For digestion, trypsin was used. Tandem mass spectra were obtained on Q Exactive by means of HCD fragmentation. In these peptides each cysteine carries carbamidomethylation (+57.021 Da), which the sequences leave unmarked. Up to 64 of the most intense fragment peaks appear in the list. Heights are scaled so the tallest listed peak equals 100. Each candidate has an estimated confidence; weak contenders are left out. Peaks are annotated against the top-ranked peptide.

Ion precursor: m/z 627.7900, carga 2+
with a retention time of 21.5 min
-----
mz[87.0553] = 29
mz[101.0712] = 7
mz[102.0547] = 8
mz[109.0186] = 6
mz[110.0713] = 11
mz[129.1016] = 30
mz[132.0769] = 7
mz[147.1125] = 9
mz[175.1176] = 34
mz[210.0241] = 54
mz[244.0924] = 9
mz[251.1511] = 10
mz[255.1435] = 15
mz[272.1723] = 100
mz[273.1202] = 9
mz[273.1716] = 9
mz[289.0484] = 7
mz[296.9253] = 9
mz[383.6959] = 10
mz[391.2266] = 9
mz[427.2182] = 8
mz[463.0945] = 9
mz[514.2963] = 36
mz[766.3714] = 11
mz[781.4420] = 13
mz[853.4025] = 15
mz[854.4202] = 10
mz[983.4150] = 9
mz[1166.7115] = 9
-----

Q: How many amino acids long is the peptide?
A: It contains 11 residues.

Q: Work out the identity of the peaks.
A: 87.0553 is imm(N); 102.0547 is imm(E); 110.0713 is imm(H); 175.1176 is y1; 244.0924 is NE internal; 255.1435 is y2-NH3; 272.1723 is y2; 273.1202 is b3; 383.6959 is y6++; 427.2182 is y7++; 514.2963 is y4; 766.3714 is y6; 853.4025 is y7; 983.4150 is b9

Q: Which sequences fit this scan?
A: ASNESHDLEPR (high, 99%)

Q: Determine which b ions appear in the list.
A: b3 and b9.

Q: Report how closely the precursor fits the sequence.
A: Compared with the calculated m/z (627.7891), the error amounts to +1.4 ppm.

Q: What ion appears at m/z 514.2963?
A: The identity of the m/z 514.2963 peak is y4: the last 4 residues (LEPR), charge 1+.